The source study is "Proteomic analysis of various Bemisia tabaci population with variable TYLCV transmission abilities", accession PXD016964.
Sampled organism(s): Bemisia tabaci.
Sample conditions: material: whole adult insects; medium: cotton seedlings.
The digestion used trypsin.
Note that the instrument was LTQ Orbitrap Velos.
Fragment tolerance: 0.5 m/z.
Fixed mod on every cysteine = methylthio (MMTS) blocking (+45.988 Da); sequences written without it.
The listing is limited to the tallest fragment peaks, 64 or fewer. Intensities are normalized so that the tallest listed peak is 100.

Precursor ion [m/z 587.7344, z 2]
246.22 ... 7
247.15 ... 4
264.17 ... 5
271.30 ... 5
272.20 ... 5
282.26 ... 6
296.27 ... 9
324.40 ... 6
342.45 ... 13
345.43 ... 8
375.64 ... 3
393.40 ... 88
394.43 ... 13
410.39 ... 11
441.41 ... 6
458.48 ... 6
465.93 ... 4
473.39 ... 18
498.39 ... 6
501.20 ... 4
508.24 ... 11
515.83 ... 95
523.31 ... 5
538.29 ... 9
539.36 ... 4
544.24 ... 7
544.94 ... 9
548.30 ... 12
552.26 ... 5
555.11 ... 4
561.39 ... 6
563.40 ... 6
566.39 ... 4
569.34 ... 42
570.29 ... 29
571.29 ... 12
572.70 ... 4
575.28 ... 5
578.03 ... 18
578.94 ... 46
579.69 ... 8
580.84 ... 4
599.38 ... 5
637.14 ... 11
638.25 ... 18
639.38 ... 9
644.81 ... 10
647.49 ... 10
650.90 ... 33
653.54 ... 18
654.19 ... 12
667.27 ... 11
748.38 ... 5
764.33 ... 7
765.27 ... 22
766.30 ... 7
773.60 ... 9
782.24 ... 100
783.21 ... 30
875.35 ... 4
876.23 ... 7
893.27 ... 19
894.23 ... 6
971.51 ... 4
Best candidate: SGHQQEDPCK (firm, 99%)
Bonds covered: 8 of 9
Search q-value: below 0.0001
From protein: Chitin-binding type-2 domain-containing protein (BEMITA_LOCUS8948, A0A9P0AEQ6)
Position in protein: 24-33
Organism: Bemisia tabaci
Measured neutral mass: 1173.454 Da
Assigned peaks:
246.22 ... 7 <?>
247.15 ... 4 <?>
264.17 ... 5 <b3-H2O>
271.30 ... 5 <?>
272.20 ... 5 <?>
282.26 ... 6 <b3>
296.27 ... 9 <y2>
324.40 ... 6 <?>
342.45 ... 13 <?>
345.43 ... 8 <?>
375.64 ... 3 <?>
393.40 ... 88 <y3>
394.43 ... 13 <y3 isotope>
410.39 ... 11 <b4>
441.41 ... 6 <?>
458.48 ... 6 <?>
465.93 ... 4 <?>
473.39 ... 18 <?>
498.39 ... 6 <?>
501.20 ... 4 <?>
508.24 ... 11 <y4>
515.83 ... 95 <y8²⁺>
523.31 ... 5 <?>
538.29 ... 9 <b5>
539.36 ... 4 <b5 isotope>
544.24 ... 7 <y9²⁺>
544.94 ... 9 <?>
548.30 ... 12 <?>
552.26 ... 5 <?>
555.11 ... 4 <?>
561.39 ... 6 <?>
563.40 ... 6 <?>
566.39 ... 4 <?>
569.34 ... 42 <?>
570.29 ... 29 <?>
571.29 ... 12 <?>
572.70 ... 4 <?>
575.28 ... 5 <?>
578.03 ... 18 <?>
578.94 ... 46 <p-H2O²⁺>
579.69 ... 8 <?>
580.84 ... 4 <?>
599.38 ... 5 <?>
637.14 ... 11 <y5>
638.25 ... 18 <?>
639.38 ... 9 <?>
644.81 ... 10 <?>
647.49 ... 10 <?>
650.90 ... 33 <?>
653.54 ... 18 <?>
654.19 ... 12 <?>
667.27 ... 11 <b6>
748.38 ... 5 <?>
764.33 ... 7 <b7-H2O>
765.27 ... 22 <y6>
766.30 ... 7 <y6 isotope>
773.60 ... 9 <?>
782.24 ... 100 <b7>
783.21 ... 30 <b7 isotope>
875.35 ... 4 <y7-H2O>
876.23 ... 7 <y7-NH3>
893.27 ... 19 <y7>
894.23 ... 6 <y7 isotope>
971.51 ... 4 <?>